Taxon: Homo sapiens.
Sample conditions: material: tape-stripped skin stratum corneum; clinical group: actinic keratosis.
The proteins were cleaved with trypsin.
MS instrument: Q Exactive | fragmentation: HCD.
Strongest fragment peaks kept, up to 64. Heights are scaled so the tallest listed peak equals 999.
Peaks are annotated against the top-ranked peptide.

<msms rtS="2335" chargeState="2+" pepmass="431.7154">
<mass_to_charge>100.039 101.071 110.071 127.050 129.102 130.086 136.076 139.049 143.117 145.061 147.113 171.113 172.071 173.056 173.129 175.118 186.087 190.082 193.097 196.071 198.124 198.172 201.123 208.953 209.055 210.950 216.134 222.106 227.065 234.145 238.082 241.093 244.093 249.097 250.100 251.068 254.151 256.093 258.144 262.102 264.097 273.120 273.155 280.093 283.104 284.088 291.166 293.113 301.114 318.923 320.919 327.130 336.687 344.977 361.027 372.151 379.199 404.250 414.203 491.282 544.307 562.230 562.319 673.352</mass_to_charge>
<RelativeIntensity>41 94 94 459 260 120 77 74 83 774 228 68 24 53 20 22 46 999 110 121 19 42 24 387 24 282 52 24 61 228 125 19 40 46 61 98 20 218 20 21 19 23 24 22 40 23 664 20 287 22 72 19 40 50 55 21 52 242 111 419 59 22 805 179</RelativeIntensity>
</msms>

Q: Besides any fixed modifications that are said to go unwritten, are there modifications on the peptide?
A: Yes, this peptide has carbamidomethylation on the N-terminus.

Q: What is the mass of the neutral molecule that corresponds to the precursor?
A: A neutral mass of 861.416 Da follows from (m/z − 1.00728) × 2.

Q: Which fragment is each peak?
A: y1 (147.113); y2 (234.145); y3 (291.166); y4 (404.250); y5 (491.282); y6 (562.319); b1 (173.056); b2 (301.114); b3 (372.151); y1-H2O (129.102); y1-NH3 (130.086); y2-H2O (216.134); y3-H2O (273.155); y6-H2O (544.307); y7-NH3 (673.352); y7-H2O(2+) (336.687); b2-H2O (283.104); b2-NH3 (284.088); a1 (145.061); a2 (273.120); int. LG-CO (143.117); int. LG (171.113); int. SL-CO (173.129); int. SL (201.123); int. SLG (258.144); immonium Q (101.071)

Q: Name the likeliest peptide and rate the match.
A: (cam)-DQASLGSK
Probability correct: 85%
Not ruled out: D(cam)QASLGSK, 5%